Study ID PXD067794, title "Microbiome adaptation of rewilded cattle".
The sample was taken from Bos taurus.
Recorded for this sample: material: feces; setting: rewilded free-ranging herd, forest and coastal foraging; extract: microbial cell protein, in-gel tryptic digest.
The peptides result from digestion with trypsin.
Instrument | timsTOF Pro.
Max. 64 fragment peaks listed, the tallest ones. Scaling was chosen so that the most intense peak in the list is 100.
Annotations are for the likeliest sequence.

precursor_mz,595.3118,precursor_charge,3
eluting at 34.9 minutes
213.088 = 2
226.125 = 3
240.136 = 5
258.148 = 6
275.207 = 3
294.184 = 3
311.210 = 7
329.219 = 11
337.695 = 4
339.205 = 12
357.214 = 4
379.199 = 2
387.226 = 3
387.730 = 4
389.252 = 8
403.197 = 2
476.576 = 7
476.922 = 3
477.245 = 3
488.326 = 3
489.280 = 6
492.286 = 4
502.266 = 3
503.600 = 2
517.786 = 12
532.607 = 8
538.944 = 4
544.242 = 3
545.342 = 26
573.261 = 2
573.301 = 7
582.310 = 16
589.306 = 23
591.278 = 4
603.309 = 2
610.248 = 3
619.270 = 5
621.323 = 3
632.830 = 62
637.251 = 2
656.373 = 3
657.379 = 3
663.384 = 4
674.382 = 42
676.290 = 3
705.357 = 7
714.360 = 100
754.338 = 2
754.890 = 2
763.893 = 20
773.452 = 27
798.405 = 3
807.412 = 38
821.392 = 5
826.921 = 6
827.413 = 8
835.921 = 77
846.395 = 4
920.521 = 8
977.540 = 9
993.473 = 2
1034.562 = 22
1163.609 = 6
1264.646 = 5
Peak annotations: 240.136 b3-H2O, 258.148 b3, 275.207 y2, 329.219 a4, 337.695 y6++, 339.205 b4-H2O, 357.214 b4, 387.226 y7++, 389.252 y3, 488.326 y4, 489.280 y9++, 502.266 b5-H2O, 517.786 y10++, 545.342 y5, 573.301 y11-H2O++, 582.310 y11++, 589.306 parent-H2O+++, 603.309 b6-H2O, 621.323 b6, 632.830 y12++, 656.373 y6-H2O, 674.382 y6, 705.357 y13-H2O++, 714.360 y13++, 754.890 y14-H2O++, 763.893 y14++, 773.452 y7, 798.405 y15-H2O++, 807.412 y15++, 826.921 y16-H2O++, 827.413 y16-NH3++, 835.921 y16++, 846.395 b9-H2O, 920.521 y8, 977.540 y9, 993.473 b10-H2O, 1034.562 y10, 1163.609 y11, 1264.646 y12
Proposed sequence: LGSVYTEGGFVEGVNKK
How sure: almost certain, 99%
Mods: none | Formula: C80H126N20O26 | Matched intensity: 87% | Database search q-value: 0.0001 | Protein: Bile salt-activated lipase (CEL, P30122) | Location: 21-37